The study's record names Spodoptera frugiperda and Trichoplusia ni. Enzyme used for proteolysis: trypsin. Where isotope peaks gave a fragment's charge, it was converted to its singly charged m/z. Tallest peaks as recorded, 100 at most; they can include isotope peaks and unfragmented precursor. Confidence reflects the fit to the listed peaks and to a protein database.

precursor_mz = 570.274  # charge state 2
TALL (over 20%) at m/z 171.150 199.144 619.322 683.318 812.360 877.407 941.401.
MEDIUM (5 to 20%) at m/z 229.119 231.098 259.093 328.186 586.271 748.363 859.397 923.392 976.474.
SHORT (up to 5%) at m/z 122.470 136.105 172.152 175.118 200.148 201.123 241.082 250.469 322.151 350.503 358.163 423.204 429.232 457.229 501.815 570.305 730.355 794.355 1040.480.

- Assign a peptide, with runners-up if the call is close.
  1. VVEEPYTM[+15.9949]R, near certain, 99%

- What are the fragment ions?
  171.150 -> a2, 172.152 -> a2 isotope, 175.118 -> y1, 199.144 -> b2, 200.148 -> b2 isotope, 201.123 -> VE-CO internal, 229.119 -> VE internal, 231.098 -> EE-CO internal, 241.082 -> EE-H2O internal, 259.093 -> EE internal, 322.151 -> y2, 328.186 -> b3, 358.163 -> VEE internal, 423.204 -> y3, 429.232 -> a4, 457.229 -> b4, 586.271 -> y4, 619.322 -> y5-CH4SO, 683.318 -> y5, 748.363 -> y6-CH4SO, 794.355 -> y6-H2O, 812.360 -> y6, 877.407 -> y7-CH4SO, 923.392 -> y7-H2O, 941.401 -> y7, 976.474 -> y8-CH4SO, 1040.480 -> y8

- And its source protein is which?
  Clustered mitochondria protein homolog (LOC118269190, A0A9R0D4P0, Spodoptera frugiperda), residues 390 to 398 (shared; other genes: 2).

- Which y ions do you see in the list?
  y1, y2, y3, y4, y5, y6, y7 and y8.

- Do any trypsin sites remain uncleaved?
  Count: 0.